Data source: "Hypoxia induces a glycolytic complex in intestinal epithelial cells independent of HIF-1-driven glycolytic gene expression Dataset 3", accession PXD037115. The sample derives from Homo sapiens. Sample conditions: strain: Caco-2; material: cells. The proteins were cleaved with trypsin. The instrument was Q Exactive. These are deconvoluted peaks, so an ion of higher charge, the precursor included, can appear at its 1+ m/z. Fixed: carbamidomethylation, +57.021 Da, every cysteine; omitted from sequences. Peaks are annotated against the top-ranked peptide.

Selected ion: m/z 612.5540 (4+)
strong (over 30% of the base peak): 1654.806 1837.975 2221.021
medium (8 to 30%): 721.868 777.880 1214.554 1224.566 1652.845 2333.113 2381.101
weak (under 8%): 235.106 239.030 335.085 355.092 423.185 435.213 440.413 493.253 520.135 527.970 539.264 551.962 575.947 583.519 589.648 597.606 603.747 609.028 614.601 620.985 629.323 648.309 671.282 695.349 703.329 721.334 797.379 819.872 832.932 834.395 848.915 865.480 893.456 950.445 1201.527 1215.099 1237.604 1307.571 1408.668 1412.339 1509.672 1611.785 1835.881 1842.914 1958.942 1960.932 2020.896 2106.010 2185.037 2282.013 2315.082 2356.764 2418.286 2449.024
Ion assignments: none made
Candidates, best first: none found